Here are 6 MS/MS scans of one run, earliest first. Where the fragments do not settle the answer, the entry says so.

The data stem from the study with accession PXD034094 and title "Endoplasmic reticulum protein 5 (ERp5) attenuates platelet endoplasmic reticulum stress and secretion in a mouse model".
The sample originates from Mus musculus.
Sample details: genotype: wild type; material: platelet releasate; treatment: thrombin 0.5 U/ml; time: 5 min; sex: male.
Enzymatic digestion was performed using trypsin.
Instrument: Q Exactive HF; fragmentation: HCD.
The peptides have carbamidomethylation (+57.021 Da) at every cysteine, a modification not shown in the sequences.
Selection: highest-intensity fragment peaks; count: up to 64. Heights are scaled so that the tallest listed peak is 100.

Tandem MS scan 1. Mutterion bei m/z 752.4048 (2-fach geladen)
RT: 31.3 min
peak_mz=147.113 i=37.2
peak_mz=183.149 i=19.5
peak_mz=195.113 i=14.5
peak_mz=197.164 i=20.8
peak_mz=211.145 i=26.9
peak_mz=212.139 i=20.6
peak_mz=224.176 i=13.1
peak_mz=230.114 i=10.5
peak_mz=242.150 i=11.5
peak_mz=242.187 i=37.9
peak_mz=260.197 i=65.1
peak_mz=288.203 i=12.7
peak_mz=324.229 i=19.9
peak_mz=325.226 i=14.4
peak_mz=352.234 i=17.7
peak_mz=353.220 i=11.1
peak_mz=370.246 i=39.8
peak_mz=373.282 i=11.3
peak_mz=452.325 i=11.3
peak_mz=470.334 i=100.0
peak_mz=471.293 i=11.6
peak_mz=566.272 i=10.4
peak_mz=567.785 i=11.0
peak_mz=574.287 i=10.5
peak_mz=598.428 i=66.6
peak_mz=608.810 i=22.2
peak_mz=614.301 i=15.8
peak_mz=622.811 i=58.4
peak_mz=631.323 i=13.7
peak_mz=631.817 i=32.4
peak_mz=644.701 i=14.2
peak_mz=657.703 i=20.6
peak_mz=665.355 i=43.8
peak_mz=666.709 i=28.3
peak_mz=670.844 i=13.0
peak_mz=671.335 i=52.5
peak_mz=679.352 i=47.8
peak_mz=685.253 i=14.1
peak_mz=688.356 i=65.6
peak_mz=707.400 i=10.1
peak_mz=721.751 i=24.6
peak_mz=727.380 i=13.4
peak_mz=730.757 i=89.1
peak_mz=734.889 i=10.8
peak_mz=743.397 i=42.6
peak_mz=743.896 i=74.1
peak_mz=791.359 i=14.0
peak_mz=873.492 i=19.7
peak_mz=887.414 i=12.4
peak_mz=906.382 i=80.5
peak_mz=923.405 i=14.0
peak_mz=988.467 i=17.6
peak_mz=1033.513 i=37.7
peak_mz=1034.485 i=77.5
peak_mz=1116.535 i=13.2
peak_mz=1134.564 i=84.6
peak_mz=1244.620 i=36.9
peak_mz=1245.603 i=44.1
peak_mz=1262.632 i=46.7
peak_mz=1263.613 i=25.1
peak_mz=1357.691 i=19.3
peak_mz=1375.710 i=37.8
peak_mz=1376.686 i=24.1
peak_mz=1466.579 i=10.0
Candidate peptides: {"KLQTCCDKPLLK": "99%"}
Fragment annotation: 147.113 = y1, 183.149 = internal PL-CO, 211.145 = internal PL, 224.176 = b2-H2O, 230.114 = internal QT, 242.150 = internal LQ, 242.187 = b2, 260.197 = y2, 324.229 = internal PLL, 352.234 = b3-H2O, 353.220 = b3-NH3, 370.246 = b3, 373.282 = y3, 452.325 = y4-H2O, 470.334 = y4, 471.293 = b4, 566.272 = b9++, 567.785 = y9++, 598.428 = y5, 614.301 = b5-NH3, 622.811 = b10++, 631.323 = b5, 631.817 = y10++, 670.844 = b11-NH3++, 679.352 = b11++, 688.356 = y11++, 743.397 = prec-H2O++, 743.896 = prec-NH3++, 791.359 = b6, 873.492 = y7, 906.382 = b7, 1033.513 = y8, 1034.485 = b8, 1134.564 = y9, 1244.620 = b10, 1245.603 = y10-NH3, 1262.632 = y10, 1357.691 = b11, 1375.710 = y11

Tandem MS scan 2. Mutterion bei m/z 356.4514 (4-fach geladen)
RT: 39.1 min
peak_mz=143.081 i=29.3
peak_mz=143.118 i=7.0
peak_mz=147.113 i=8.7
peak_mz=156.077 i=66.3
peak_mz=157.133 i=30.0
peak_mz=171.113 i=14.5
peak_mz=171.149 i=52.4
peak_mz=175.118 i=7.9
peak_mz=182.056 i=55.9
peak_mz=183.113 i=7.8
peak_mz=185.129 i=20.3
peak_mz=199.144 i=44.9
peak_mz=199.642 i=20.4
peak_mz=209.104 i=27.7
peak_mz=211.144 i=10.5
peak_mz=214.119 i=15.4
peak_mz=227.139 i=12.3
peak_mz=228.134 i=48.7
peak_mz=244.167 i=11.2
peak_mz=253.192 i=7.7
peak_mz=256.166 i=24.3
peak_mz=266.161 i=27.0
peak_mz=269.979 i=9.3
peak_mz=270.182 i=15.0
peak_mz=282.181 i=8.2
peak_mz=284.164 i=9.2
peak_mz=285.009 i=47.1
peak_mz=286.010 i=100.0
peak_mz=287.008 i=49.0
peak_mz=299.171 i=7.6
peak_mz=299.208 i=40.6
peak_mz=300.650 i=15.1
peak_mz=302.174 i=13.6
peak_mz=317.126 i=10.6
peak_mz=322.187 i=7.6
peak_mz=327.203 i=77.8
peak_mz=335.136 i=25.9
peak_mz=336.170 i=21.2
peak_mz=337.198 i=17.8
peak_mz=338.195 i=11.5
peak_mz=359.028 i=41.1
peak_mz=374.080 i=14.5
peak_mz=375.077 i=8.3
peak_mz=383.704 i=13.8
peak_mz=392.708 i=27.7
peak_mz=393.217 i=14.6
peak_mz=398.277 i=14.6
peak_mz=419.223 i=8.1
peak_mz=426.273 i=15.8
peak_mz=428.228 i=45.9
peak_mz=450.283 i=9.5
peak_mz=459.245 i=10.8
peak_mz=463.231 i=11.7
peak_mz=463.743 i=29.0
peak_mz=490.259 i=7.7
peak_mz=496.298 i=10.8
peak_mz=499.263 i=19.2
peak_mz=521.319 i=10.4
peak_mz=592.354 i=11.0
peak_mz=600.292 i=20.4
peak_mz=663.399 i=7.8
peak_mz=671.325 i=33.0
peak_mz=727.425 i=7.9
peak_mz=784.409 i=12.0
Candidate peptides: {"VVAGVAAALAHKYH(+15.99)": "50%"}
Fragment annotation: 171.149 = a2, 199.144 = b2, 214.119 = internal AAA, 228.134 = internal VAG, 256.166 = internal AAL, 270.182 = b3, 299.171 = internal AGVA, 299.208 = a4, 300.650 = y4++, 317.126 = y2-H2O, 322.187 = internal LAH, 327.203 = b4, 335.136 = y2, 336.170 = y5++, 337.198 = internal AHK, 392.708 = y6++, 398.277 = a5, 426.273 = b5, 428.228 = y7++, 450.283 = internal LAHK, 463.231 = y3, 463.743 = y8++, 499.263 = y9++, 600.292 = y4, 671.325 = y5, 784.409 = y6

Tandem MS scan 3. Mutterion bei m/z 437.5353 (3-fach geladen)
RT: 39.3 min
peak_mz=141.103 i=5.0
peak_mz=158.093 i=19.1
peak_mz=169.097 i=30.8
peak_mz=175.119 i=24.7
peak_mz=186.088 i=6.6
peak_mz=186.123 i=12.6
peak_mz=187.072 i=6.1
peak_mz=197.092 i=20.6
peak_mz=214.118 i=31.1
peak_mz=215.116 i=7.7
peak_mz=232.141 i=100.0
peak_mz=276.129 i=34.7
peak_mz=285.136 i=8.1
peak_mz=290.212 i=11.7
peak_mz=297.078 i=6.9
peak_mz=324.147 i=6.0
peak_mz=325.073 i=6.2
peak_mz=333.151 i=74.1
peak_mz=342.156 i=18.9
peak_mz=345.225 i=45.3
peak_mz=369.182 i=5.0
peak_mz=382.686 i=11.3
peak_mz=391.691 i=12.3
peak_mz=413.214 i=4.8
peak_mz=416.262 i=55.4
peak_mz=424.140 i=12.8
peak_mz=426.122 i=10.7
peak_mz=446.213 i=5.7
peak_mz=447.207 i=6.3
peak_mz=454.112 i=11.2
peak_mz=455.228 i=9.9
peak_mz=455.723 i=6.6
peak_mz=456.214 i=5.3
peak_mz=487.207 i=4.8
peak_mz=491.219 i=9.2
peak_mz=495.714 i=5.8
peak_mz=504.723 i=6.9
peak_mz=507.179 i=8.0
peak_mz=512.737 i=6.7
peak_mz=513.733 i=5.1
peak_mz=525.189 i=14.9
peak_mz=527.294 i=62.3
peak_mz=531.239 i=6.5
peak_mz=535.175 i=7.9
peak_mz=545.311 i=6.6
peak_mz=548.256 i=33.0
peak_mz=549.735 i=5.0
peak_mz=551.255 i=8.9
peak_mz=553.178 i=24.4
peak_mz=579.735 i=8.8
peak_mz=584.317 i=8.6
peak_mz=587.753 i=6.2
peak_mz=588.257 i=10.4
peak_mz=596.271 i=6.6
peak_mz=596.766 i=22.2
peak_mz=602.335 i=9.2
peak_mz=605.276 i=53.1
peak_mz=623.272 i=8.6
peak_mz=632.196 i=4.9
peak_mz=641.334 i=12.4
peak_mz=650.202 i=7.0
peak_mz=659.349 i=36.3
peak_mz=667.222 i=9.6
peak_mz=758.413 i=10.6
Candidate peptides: not identified

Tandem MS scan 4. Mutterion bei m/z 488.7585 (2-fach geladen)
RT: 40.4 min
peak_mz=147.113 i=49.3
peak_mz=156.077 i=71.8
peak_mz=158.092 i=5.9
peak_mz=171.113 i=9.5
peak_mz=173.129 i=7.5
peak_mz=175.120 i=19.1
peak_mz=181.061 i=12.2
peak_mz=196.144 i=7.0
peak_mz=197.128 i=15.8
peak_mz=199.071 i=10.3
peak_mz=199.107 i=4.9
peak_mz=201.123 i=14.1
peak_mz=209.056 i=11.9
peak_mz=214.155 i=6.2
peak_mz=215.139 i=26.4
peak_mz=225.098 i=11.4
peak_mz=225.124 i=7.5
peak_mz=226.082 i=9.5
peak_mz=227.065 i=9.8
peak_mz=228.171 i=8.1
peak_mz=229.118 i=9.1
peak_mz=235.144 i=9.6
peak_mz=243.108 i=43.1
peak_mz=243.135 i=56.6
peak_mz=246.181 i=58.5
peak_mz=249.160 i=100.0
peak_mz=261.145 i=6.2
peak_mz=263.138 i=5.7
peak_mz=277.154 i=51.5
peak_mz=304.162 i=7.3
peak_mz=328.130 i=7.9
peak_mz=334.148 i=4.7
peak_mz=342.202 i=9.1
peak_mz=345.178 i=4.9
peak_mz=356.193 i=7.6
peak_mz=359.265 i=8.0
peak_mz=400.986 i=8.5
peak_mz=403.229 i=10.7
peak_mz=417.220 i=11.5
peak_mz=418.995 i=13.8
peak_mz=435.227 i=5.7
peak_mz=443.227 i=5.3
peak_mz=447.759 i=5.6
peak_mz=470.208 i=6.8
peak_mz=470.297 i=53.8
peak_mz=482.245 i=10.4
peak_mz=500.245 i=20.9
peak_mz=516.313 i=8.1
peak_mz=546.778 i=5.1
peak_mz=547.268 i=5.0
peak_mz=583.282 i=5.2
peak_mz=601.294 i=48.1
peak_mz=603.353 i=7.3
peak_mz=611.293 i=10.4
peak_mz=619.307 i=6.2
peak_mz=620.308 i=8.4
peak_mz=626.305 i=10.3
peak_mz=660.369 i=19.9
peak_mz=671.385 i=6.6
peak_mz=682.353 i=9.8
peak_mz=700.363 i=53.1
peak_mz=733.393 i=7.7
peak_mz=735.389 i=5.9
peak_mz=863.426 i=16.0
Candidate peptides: {"IYVTGSLSH": "99%"}
Fragment annotation: 156.077 = y1, 173.129 = internal VT-CO, 201.123 = internal VT, 225.098 = y2-H2O, 235.144 = internal YV-CO, 243.108 = y2, 249.160 = a2, 263.138 = internal YV, 277.154 = b2, 345.178 = internal VTGS, 356.193 = y3, 443.227 = y4, 500.245 = y5, 583.282 = y6-H2O, 601.294 = y6, 682.353 = y7-H2O, 700.363 = y7, 863.426 = y8

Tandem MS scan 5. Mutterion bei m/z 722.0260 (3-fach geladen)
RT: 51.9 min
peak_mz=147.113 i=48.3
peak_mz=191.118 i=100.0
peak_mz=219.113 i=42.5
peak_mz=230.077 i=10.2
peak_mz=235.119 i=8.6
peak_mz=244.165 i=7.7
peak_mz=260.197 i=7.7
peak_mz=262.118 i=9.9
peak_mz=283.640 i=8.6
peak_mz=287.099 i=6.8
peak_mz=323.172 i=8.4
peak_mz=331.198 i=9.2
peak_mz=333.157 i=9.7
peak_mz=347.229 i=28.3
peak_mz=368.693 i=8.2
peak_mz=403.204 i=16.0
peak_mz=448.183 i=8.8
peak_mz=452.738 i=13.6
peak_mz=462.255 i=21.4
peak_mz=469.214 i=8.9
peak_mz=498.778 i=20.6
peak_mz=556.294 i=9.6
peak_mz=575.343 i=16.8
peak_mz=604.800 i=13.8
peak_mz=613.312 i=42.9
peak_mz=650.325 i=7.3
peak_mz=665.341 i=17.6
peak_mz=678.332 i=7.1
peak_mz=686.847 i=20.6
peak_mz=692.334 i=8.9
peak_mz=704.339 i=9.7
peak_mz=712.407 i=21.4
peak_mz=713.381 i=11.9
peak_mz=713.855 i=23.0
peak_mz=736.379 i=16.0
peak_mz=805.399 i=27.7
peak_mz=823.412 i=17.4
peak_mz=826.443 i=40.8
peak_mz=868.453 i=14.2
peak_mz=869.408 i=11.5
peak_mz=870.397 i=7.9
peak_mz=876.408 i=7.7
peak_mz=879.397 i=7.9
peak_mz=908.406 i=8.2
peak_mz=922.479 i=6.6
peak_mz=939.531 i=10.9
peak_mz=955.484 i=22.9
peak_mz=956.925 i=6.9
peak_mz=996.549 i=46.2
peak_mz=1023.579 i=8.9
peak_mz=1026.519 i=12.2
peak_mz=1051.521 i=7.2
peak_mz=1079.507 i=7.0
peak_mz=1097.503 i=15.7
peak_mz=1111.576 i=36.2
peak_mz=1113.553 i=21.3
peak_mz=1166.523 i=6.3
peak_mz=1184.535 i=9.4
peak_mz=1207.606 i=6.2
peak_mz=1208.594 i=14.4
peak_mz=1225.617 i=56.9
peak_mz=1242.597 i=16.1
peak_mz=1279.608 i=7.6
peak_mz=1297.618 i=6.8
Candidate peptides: {"(+26.02)-HAFSPVASVESASGETLHSPK": "65%"}
Fragment annotation: 147.113 = y1, 235.119 = b2, 244.165 = y2, 283.640 = b5++, 331.198 = y3, 368.693 = b7++, 403.204 = b8-H2O++, 452.738 = b9-H2O++, 469.214 = b4, 665.341 = b6, 736.379 = b7, 805.399 = b8-H2O, 823.412 = b8, 868.453 = y8, 922.479 = b9, 955.484 = y9, 1026.519 = y10, 1051.521 = b10, 1113.553 = y11, 1242.597 = y12

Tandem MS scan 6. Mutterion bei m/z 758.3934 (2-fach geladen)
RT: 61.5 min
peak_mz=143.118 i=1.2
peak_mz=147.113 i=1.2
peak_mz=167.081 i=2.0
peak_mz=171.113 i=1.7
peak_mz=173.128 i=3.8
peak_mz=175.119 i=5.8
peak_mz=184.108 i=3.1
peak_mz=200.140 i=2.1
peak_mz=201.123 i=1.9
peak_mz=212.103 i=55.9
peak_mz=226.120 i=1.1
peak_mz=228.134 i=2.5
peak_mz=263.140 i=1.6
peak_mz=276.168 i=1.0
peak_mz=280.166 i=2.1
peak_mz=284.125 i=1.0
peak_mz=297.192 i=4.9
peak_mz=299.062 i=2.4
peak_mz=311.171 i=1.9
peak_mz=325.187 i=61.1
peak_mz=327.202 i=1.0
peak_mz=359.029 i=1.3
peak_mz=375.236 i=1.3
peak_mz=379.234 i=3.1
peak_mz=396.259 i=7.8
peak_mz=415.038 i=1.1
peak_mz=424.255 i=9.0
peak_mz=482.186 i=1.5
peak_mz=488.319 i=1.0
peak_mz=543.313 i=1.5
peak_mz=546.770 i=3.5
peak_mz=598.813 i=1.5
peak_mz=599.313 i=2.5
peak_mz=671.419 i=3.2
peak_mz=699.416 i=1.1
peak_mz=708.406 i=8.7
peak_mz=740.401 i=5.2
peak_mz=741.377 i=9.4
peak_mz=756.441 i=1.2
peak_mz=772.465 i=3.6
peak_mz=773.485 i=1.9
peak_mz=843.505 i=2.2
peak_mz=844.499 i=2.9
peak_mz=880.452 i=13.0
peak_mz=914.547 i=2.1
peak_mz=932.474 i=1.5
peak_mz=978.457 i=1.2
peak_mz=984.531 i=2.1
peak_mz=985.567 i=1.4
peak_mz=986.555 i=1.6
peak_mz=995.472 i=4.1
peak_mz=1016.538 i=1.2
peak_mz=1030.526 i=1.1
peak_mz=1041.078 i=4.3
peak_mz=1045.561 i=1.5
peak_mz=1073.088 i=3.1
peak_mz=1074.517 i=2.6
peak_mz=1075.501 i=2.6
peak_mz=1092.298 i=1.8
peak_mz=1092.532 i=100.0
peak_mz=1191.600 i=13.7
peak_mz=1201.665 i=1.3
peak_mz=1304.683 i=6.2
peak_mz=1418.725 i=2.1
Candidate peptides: {"PNIVPDGDFSSLVR": "99%"}
Fragment annotation: 173.128 = internal SL-CO, 175.119 = y1, 184.108 = a2, 200.140 = internal NI-CO, 201.123 = internal SL, 212.103 = b2, 228.134 = internal NI, 297.192 = a3, 325.187 = b3, 327.202 = internal NIV, 396.259 = a4, 424.255 = b4, 546.770 = y10++, 708.406 = y6, 880.452 = y8, 978.457 = y9-NH3, 995.472 = y9, 1074.517 = y10-H2O, 1075.501 = y10-NH3, 1092.532 = y10, 1191.600 = y11, 1304.683 = y12, 1418.725 = y13